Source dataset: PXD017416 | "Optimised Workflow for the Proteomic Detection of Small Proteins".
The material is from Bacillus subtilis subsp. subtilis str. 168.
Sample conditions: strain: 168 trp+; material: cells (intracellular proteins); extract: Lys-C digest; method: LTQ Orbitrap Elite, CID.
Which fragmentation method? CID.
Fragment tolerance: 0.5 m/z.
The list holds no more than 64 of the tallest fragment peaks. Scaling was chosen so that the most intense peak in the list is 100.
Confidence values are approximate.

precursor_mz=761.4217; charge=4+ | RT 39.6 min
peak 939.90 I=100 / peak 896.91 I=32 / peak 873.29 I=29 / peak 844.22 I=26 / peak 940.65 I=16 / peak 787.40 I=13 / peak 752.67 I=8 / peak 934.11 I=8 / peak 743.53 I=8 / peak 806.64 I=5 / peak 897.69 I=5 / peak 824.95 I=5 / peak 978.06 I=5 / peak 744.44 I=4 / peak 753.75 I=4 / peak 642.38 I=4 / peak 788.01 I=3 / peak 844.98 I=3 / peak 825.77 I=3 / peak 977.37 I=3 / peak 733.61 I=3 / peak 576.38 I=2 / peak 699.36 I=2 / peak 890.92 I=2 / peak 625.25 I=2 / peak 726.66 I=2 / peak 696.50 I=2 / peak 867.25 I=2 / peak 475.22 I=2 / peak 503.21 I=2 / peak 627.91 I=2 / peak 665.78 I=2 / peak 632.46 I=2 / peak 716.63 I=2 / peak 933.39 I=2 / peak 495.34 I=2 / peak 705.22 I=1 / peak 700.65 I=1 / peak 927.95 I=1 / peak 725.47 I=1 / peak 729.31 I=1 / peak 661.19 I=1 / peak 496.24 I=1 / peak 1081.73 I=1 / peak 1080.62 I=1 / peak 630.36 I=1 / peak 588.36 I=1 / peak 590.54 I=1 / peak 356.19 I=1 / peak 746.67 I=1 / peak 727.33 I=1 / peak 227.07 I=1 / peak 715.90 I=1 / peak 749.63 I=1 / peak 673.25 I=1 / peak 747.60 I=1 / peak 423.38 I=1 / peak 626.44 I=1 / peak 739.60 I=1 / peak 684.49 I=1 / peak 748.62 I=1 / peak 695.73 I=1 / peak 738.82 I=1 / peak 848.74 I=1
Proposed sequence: ILEASGLTYTIIRPGGLRNEPGTGTVSAAK (confident, 99%)
Modifications: none
Chemical formula: C133H224N38O43
Monoisotopic mass: 3041.6509 Da
Precursor mass error: +2.2 ppm
Bond coverage: 11 of 29
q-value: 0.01
Species: Bacillus subtilis
Explained peaks:
576.38 → y(6)
806.64 → y(17)++
940.65 → y(19)++
699.36 → y(21)+++
787.40 → y(23)+++
824.95 → y(24)+++
844.22 → y(25)+++
873.29 → y(26)+++
896.91 → y(27)+++
939.90 → y(28)+++
977.37 → y(29)+++